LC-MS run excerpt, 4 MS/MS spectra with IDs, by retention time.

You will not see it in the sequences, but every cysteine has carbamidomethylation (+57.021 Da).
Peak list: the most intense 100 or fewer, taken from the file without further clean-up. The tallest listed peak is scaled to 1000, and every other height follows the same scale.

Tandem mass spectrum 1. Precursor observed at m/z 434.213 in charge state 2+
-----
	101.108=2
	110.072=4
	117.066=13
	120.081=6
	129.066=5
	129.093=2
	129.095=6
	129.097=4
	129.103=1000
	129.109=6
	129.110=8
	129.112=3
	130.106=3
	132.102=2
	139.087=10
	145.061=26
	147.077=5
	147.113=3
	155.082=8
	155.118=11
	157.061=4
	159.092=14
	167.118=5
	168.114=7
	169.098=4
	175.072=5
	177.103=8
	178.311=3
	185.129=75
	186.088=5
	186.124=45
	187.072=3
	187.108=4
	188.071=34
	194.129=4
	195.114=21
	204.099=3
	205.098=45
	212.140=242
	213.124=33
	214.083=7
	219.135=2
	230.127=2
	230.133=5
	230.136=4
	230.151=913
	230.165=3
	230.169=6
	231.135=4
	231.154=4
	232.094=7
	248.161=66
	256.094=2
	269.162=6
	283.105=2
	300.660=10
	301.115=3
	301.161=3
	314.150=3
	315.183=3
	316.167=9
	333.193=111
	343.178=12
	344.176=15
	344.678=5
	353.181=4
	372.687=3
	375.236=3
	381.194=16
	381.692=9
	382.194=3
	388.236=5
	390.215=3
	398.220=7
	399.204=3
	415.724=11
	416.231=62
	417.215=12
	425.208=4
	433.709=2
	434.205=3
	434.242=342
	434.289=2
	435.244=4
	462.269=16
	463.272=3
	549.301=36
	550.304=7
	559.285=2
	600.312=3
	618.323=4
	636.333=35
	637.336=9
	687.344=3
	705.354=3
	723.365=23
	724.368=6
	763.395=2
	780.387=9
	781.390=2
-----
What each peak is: y1 132.102, y2 219.135, y3 375.236, y4 462.269, y5 549.301, y6 636.333, y7 723.365, y8 780.387, b2 145.061, b3 232.094, y6-H2O 618.323, y7-H2O 705.354, y7-H2O(2+) 353.181, b3-H2O 214.083, b4-H2O 301.115, a2 117.066, a3 204.099, prec-H2O(2+) 425.208, Imm-R 129.112, y4 isotope 463.272, y5 isotope 550.304, y6 isotope 637.336, y7 isotope 724.368, y8 isotope 781.390
Likeliest peptide: SGSSSSRSL, highly likely

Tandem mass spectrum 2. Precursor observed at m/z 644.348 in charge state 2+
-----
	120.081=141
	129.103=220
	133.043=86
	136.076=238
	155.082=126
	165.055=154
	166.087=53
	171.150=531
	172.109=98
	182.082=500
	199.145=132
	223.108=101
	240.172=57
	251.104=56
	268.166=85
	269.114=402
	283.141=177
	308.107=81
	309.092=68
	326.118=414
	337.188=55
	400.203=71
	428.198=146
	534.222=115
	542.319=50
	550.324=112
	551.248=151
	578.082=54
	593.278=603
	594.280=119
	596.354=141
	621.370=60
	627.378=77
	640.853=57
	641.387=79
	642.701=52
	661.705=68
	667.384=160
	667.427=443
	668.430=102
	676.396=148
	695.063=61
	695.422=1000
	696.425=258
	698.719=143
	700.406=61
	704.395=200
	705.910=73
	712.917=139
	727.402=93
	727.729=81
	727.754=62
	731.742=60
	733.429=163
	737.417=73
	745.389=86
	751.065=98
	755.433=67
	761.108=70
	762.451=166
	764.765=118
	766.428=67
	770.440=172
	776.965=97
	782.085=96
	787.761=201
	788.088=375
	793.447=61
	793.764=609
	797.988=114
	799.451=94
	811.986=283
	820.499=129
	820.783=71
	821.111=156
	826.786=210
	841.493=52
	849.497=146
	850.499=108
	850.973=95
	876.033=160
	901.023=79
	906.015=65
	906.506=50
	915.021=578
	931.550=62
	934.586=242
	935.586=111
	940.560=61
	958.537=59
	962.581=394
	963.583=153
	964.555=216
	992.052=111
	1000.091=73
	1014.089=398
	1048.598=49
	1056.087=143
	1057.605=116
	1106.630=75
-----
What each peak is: y1 166.087, y2 326.118, y5 593.278, b6 596.354, b7 695.422, b9 849.497, b10 962.581, y2-H2O 308.107, a7 667.427, a10 934.586, Imm-F 120.081, Imm-C(cam) 133.043, y5 isotope 594.280, a7 isotope 668.430, b7 isotope 696.425, b9 isotope 850.499, a10 isotope 935.586, b10 isotope 963.583
Likeliest peptide: RTVPAAVPGICF, highly likely

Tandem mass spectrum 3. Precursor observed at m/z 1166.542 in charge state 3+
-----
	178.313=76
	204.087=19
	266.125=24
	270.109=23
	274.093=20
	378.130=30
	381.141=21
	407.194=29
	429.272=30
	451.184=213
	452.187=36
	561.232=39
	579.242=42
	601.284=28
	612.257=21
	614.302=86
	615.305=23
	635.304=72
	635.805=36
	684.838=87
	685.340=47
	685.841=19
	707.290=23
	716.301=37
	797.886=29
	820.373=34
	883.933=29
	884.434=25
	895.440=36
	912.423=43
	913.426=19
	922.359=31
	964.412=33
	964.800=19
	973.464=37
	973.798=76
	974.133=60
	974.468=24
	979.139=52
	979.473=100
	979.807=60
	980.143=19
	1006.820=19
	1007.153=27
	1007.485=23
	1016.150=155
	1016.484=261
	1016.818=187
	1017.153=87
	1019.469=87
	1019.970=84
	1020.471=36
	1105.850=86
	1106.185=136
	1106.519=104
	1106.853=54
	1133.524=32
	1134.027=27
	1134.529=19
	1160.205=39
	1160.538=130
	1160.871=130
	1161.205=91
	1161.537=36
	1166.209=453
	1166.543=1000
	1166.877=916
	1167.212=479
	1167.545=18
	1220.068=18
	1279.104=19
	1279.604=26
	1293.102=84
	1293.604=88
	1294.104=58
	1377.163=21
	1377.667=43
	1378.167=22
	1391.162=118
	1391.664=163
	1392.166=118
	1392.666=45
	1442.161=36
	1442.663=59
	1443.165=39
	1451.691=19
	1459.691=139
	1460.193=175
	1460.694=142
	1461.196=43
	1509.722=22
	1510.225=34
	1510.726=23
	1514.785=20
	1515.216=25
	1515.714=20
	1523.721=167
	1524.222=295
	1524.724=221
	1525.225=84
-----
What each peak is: y4 451.184, y5 579.242, y6 716.301, y8 912.423, y10 1160.538, y13 1459.691, y25(2+) 1442.161, b5 614.302, b10(2+) 635.304, b11(2+) 684.838, b13(2+) 797.886, b17(2+) 1019.469, b19(2+) 1133.524, b22(2+) 1293.102, b24(2+) 1391.162, b26(2+) 1523.721, b26-NH3(2+) 1515.216, prec-H2O(3+) 1160.205, prec(3+) 1166.209, int. HQ 266.125, int. PGN[Deamidated] 270.109, y4 isotope 452.187, b5 isotope 615.305, b10(2+) isotope 635.805, b11(2+) isotope 685.340, b11(2+) 2nd isotope 685.841, y8 isotope 913.426, b17(2+) isotope 1019.970, b17(2+) 2nd isotope 1020.471, b19(2+) isotope 1134.027, b19(2+) 2nd isotope 1134.529, y10 isotope 1161.537, prec(3+) isotope 1166.543, prec(3+) 2nd isotope 1166.877, prec(3+) 3rd isotope 1167.212, b22(2+) isotope 1293.604, b22(2+) 2nd isotope 1294.104, b24(2+) isotope 1391.664, b24(2+) 2nd isotope 1392.166, b24(2+) 3rd isotope 1392.666, y25(2+) isotope 1442.663, y25(2+) 2nd isotope 1443.165, y13 isotope 1460.694, b26-NH3(2+) isotope 1515.714, b26(2+) isotope 1524.222, b26(2+) 2nd isotope 1524.724, b26(2+) 3rd isotope 1525.225
Likeliest peptide: RREGDHEFLEVPEAQEDVEATFPVHQPGN[Deamidated]Y at M+1, highly likely

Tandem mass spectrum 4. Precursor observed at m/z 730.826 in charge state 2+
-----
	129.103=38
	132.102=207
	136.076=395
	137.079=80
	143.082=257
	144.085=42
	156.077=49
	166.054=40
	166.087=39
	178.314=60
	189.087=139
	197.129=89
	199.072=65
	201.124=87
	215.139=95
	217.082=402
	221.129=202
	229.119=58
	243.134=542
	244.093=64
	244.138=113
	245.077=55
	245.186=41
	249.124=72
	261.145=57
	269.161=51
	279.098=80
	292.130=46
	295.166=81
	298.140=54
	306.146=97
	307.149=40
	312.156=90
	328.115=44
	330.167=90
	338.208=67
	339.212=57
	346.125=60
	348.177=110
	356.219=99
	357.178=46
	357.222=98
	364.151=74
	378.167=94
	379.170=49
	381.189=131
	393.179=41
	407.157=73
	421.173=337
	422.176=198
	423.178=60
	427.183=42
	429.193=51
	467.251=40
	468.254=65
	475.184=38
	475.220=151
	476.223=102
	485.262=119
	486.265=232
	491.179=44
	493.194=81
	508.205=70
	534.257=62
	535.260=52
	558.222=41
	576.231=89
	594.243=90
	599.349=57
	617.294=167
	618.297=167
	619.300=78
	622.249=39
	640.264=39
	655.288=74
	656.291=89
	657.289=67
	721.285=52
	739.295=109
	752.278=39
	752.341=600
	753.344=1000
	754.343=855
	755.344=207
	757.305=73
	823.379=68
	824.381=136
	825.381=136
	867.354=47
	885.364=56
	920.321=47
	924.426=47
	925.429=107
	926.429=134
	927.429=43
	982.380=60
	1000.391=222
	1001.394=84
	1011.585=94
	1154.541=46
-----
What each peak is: y1 132.102, y2 261.145, y3 348.177, b2 249.124, b3 364.151, b4 493.194, b5 594.243, b6 757.305, b7 885.364, b8 1000.391, y2-H2O 243.134, y3-H2O 330.167, b4-H2O 475.184, b5-H2O 576.231, b6-H2O 739.295, b7-H2O 867.354, b8-H2O 982.380, a2 221.129, int. N[Deamidated]ET-H2O 328.115, int. N[Deamidated]ET 346.125, int. QDI 357.178, int. TYQ 393.179, int. YQD 407.157, int. TYQD 508.205, Imm-Y 136.076, Imm-Y isotope 137.079, y2-H2O isotope 244.138, b8 isotope 1001.394
Likeliest peptide: TFN[Deamidated]ETYQDISEL, almost certain

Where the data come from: The specimen is from Homo sapiens. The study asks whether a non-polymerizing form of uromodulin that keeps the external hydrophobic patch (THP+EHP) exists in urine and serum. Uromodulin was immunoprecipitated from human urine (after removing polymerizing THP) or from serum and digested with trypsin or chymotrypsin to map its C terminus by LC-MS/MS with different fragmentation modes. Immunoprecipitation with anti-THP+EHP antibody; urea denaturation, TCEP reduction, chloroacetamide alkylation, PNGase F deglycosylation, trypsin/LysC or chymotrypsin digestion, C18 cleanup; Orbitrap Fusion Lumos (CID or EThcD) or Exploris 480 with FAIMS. Recorded for this sample: method: Orbitrap Fusion Lumos, chymotrypsin digest, EThcD. Protein digestion was performed with chymotrypsin. The technique used to fragment the peptides was HCD.